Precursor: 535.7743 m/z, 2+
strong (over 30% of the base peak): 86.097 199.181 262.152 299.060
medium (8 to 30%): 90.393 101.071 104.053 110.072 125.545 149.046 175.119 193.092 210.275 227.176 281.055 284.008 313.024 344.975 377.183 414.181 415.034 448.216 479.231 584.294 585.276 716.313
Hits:
- ILQMHAN(deam)SR (almost certain, 99%)
Formula: C44H75N15O14S
Precursor error: +0.2 ppm
Cleavages seen: 8 of 8
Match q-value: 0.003
Protein's organism: Streptococcus pneumoniae
Residues the ladder does not order: none
Assignments: [(86.097, "imm L/I"), (101.071, "imm Q"), (104.053, "imm M"), (110.072, "imm H"), (175.119, "y1"), (199.181, "a2"), (227.176, "b2"), (262.152, "y2"), (377.183, "y3"), (414.181, "y7-NH3++"), (448.216, "y4"), (479.231, "y8++"), (585.276, "y5"), (716.313, "y6")]

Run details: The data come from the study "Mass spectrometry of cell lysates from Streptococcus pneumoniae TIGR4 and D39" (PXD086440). The study covers Streptococcus pneumoniae TIGR4 and Streptococcus pneumoniae D39. The proteins had been digested by trypsin. Acquisition instrument: Q Exactive HF.